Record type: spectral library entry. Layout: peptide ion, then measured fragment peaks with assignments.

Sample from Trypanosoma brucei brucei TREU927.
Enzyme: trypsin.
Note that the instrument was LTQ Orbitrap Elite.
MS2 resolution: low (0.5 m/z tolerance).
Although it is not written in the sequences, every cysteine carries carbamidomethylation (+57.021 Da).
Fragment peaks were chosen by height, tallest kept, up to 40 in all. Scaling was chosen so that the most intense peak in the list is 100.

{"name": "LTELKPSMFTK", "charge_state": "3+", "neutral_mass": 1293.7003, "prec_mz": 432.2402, "msms": [[142.10,6],[152.10,3],[169.10,2],[187.16,8,"a2"],[197.08,2],[215.10,12,"b2"],[218.19,2],[287.63,1],[326.11,1],[355.71,4,"y6++"],[360.24,2],[394.65,4,"y10+++"],[397.92,3],[405.66,2],[414.29,2],[416.98,4],[417.84,2],[420.24,9],[421.51,3],[423.53,5],[424.22,1],[426.37,2],[458.30,2],[460.38,2],[467.08,1],[476.40,14,"y8++"],[484.51,2],[531.99,43,"y9-H2O++"],[540.95,100,"y9++"],[541.82,2],[551.02,1],[555.60,2],[574.24,2],[575.01,2],[587.47,1],[591.51,52,"y10++"],[596.48,54],[597.42,2],[710.45,2,"y6"],[711.46,2]]}
Match confidence: 98%

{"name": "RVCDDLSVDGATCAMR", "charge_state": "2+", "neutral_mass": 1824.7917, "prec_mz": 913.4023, "msms": [[459.18,3],[461.55,3],[514.18,7,"b4-NH3"],[531.23,27,"b4"],[532.21,5,"b4 13C"],[537.31,2,"y4"],[574.29,3],[629.19,9,"b5-NH3"],[646.24,38,"b5"],[647.24,7,"b5 13C"],[668.91,2],[726.44,2],[748.32,4,"y7-H2O"],[749.35,4],[759.45,3,"b6"],[766.37,100,"y7"],[767.32,23,"y7 13C"],[846.53,3,"b7"],[859.42,4],[868.14,11],[881.39,3,"y8"],[882.54,3],[891.28,7],[892.06,4],[895.23,5],[896.16,9],[898.43,2],[904.72,14,"precursor-H2O++"],[945.43,2,"b8"],[1043.49,10,"b9-NH3"],[1044.35,3,"b9-NH3 13C"],[1060.51,68,"b9"],[1061.51,20,"b9 13C"],[1067.56,3,"y10"],[1180.56,39,"y11"],[1181.56,15,"y11 13C"],[1277.61,3,"y12-H2O"],[1295.60,25,"y12"],[1296.57,9,"y12 13C"],[1651.83,3]]}
Match confidence: 99%

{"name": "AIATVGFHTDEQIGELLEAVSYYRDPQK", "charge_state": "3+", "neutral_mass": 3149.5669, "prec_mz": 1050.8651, "msms": [[372.15,27,"y3"],[806.40,15,"y6"],[899.42,20,"y23+++"],[928.39,8],[932.43,13],[960.38,9],[966.11,19,"y25+++"],[969.60,11,"y7"],[989.77,27,"y26+++ or b19-H2O++"],[990.56,9],[994.60,13],[1005.70,11],[1027.72,8],[1038.95,12],[1039.85,9],[1056.56,9,"y8"],[1057.54,9],[1127.48,8,"y19++"],[1155.43,8,"y9"],[1177.83,29,"y20++"],[1178.66,16],[1226.61,10,"y10"],[1246.36,59,"y21++"],[1247.29,28],[1311.62,11],[1319.97,17,"y22++"],[1320.87,12],[1332.86,12,"b24++"],[1339.65,13],[1348.43,66,"y23++"],[1349.24,36],[1381.45,17,"b25-H2O++"],[1382.37,14],[1383.72,9,"b13"],[1390.52,100,"b25++"],[1391.15,33],[1391.83,12],[1398.00,19,"y24++"],[1398.74,9],[1503.07,13,"b27++"]]}
Match confidence: 99%

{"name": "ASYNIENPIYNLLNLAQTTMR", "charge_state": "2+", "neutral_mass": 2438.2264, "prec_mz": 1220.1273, "msms": [[407.22,18,"y3"],[508.24,22,"y4"],[618.31,22,"y5-H2O"],[619.32,18],[636.32,58,"y5"],[707.36,83,"y6"],[708.41,27,"y6 13C"],[775.43,24,"b7-NH3"],[820.45,38,"y7"],[821.58,16,"y7 13C"],[934.49,100,"y8"],[935.43,58,"y8 13C"],[1002.36,20,"b9"],[1047.53,48,"y9"],[1048.68,21,"y9 13C"],[1094.19,13],[1160.76,29,"y10"],[1167.92,19],[1176.87,17],[1203.01,25],[1274.71,86,"y11"],[1275.80,26,"y11 13C"],[1353.94,83],[1392.81,14,"b12"],[1393.85,14,"b12 13C"],[1437.82,62,"y12"],[1438.92,21,"y12 13C"],[1440.06,20],[1488.72,17,"b13-NH3"],[1505.85,15,"b13"],[1648.01,99,"y14"],[1649.03,78,"y14 13C"],[1733.88,23],[1762.08,30,"y15"],[1762.99,27,"y15 13C"],[1785.95,15,"b16-H2O"],[1804.01,24,"b16"],[1891.09,15,"y16"],[1892.09,16,"y16 13C"],[1933.08,17]]}
Match confidence: 90%

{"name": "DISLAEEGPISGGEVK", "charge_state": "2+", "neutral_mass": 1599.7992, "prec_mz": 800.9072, "msms": [[298.13,7,"b3-H2O"],[316.22,7,"b3"],[369.25,4],[411.23,15,"b4-H2O"],[489.29,12,"y5"],[498.28,6],[500.28,14,"b5"],[576.34,41,"y6"],[577.39,7,"y6 13C"],[586.98,5,"y12++"],[611.39,6,"b6-H2O"],[627.28,10],[629.44,13,"b6"],[643.61,11,"y13++"],[687.01,32,"y14++"],[730.44,5,"a7"],[740.42,11,"b7-H2O"],[758.44,28,"b7"],[786.52,52,"y8"],[787.52,15,"y8 13C"],[792.09,4,"precursor-H2O++"],[815.41,7,"b8"],[816.59,5],[843.56,100,"y9"],[844.58,28,"y9 13C"],[972.57,43,"y10"],[973.65,10,"y10 13C"],[1007.39,5],[1025.58,19,"b10"],[1026.60,7,"b10 13C"],[1101.74,38,"y11"],[1102.74,15,"y11 13C"],[1112.60,7,"b11"],[1172.69,29,"y12"],[1173.65,10,"y12 13C"],[1355.76,5],[1356.79,5],[1372.88,5,"y14"],[1454.88,9,"b15"],[1455.85,5,"b15 13C"]]}
Match confidence: 99%